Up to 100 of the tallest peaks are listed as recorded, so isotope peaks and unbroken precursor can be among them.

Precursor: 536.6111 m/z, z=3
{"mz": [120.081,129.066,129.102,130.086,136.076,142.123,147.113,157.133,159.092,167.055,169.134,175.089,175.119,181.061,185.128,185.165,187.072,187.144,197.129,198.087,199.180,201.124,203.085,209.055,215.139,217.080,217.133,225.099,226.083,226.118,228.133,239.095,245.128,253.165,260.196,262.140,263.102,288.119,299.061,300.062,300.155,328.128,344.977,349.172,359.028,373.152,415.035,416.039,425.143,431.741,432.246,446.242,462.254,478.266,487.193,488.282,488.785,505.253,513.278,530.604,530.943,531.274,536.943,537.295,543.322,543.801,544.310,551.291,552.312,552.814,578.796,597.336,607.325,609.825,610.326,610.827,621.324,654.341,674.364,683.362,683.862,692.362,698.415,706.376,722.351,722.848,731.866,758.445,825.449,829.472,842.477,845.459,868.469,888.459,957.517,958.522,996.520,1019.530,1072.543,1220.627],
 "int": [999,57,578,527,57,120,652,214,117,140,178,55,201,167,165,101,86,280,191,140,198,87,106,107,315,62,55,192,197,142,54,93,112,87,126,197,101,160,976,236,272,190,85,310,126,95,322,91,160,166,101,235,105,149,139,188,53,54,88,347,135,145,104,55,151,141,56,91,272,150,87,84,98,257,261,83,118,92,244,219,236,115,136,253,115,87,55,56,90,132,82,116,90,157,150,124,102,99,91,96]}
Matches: {"QNFDQIRPFLSDK": 0.99}
Mods: none | Formula: C72H110N20O22 | Monoisotopic mass: 1606.8104 Da | Mass error: +0.7 ppm | Explained intensity: 46% | Cleavages seen: 10 of 12 | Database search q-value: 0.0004 | Observed mass: 1606.811 Da
Explained peaks:
mz,ion
147.113,y1
262.140,y2
349.172,y3
175.089,y3 2+
462.254,y4
706.376,y6
431.741,y7 2+
488.282,y8 2+
552.312,y9 2+
609.825,y10 2+
683.362,y11 2+
129.102,y1-H2O
130.086,y1-NH3
845.459,y7-NH3
543.801,y9-NH3 2+
674.364,y11-H2O 2+
731.866,y12-NH3 2+
225.099,b2-H2O
226.083,b2-NH3
373.152,b3-NH3
487.193,b4-H2O
621.324,b10-H2O 2+
722.351,b12-H2O 2+
530.604,p-H2O 3+
513.278,int(DQIR)
120.081,immonium F
432.246,y7 2+ isotope
488.785,y8 2+ isotope
530.943,p-H2O 3+ isotope
531.274,p-H2O 3+ 2nd isotope
552.814,y9 2+ isotope
610.326,y10 2+ isotope
610.827,y10 2+ 2nd isotope
683.862,y11 2+ isotope
722.848,b12-H2O 2+ isotope

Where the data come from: Protease used: trypsin. MS/MS acquired on Q Exactive.